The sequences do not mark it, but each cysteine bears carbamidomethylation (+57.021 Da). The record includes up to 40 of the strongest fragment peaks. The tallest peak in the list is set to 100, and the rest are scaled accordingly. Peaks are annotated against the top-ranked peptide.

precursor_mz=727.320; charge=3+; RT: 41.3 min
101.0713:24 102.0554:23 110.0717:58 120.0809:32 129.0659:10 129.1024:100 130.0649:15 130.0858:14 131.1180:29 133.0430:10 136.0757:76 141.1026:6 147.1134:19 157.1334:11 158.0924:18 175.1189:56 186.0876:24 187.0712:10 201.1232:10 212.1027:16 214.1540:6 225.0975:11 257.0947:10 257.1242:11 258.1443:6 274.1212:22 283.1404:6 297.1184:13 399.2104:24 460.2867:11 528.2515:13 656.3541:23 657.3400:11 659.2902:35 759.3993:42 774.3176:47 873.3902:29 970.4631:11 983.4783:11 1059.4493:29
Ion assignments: 175.12 -> y(1) +R, 399.21 -> y(3) +SH, 528.25 -> y(4) +E, 659.29 -> y(5) +M, 774.32 -> y(6) +D, 873.39 -> y(7) +V, 1059.45 -> y(9) +GE, 274.12 -> b(2) +LC, 158.09 -> y(1)-17, 101.07 -> immonium Q, 102.06 -> immonium E, 110.07 -> immonium H, 120.08 -> immonium F, 133.04 -> immonium C(cam)
Proposed peptide: LCFKEN[Deamidated]AEQGEVDMESHR
Reliability: 40%
Also possible: LCFKENAEQ[Deamidated]GEVDMESHR - 25%; LCFKENAEQGEVDMESHR at M+1 - 20%
Neutral mass: 2178.938 Da

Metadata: Organism(s): Homo sapiens. Conditions of this sample: material: primary fibroblasts; treatment: interleukin 1-beta; extract: cytoplasmic fraction; method: Q Exactive, data-dependent, label-free. Proteins were subjected to digestion with trypsin. Fragmentation technique: HCD.